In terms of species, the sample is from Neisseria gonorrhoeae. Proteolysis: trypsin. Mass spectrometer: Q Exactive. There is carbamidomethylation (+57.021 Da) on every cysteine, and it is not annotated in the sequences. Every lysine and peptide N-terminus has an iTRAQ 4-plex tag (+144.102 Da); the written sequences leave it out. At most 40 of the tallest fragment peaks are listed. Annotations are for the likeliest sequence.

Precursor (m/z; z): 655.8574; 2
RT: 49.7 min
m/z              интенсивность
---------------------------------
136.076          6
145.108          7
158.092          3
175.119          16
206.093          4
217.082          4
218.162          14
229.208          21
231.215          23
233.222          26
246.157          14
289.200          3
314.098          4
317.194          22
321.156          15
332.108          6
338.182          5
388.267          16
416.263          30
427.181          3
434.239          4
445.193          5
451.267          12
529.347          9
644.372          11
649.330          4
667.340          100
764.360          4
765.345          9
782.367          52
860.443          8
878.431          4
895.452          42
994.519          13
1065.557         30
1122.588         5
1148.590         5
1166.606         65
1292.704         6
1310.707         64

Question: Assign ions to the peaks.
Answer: Y immonium at 136.08, tag ion at 145.11, y1-NH3 at 158.09, y1 at 175.12, internal SE at 217.08, a1 at 218.16, b1 at 246.16, a2 at 289.20, internal N[Deamidated]SE-H2O at 314.10, b2 at 317.19, y2-NH3 at 321.16, internal N[Deamidated]SE at 332.11, y2 at 338.18, a3 at 388.27, b3 at 416.26, y3-NH3 at 434.24, internal LN[Deamidated]SE at 445.19, y3 at 451.27, b4 at 529.35, b5 at 644.37, y5-H2O at 649.33, y5 at 667.34, y6-H2O at 764.36, y6-NH3 at 765.35, y6 at 782.37, b7 at 860.44, y7-NH3 at 878.43, y7 at 895.45, y8 at 994.52, y9 at 1065.56, prec at 1310.71

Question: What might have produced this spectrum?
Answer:
- TAVLN[Deamidated]SEIYR | 0.99

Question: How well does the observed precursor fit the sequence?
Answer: The error is +0.2 ppm relative to the theoretical m/z of 655.8573.

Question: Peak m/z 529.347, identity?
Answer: It is b4 at m/z 529.347: the first 4 residues (TAVL), charge 1+.